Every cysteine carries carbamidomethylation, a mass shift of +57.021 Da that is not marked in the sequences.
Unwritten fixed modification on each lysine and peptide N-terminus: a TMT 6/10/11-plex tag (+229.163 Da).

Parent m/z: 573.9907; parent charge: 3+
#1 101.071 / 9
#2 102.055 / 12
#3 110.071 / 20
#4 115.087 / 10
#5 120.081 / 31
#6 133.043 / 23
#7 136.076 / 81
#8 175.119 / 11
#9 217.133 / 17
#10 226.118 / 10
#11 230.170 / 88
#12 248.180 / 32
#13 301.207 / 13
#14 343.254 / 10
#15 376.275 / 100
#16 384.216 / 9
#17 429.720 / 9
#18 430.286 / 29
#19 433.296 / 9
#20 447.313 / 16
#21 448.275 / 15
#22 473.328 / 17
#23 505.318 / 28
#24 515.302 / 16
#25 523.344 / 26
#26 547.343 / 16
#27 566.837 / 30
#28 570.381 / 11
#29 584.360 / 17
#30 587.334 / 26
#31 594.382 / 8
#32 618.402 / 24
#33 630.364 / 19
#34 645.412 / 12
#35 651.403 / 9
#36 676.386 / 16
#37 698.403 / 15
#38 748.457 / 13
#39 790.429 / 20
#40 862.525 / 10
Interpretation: LSPGNCPFLEK
Conf.: 90%
Mods: only the fixed ones
Chemical formula: C72[13C]8H128N16[15N]2O21S
Theoretical neutral mass: 1718.9431 Da
Matched intensity: 44%
Bonds covered: 8 of 10
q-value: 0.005
Protein's organism: Mus musculus
Residues the ladder does not order: P3-G4, P7-F8
Assignments: y1 376.275, intact tag 230.170, imm F 120.081, b2 430.286, y2 505.318, y3 618.402, imm C(cam) 133.043, b4 584.360, b5 698.403, imm E 102.055, y5 862.525, b1 343.254

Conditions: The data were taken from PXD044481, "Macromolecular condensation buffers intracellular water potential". The biological material was derived from Mus musculus. Recorded for this sample: material: primary lung fibroblasts; tmt channels: control, hypoosmotic, hyperosmotic, low temperature, high temperature (duplicates) mixed in one run. The digestion used trypsin. Spectra were recorded on Q Exactive using HCD fragmentation.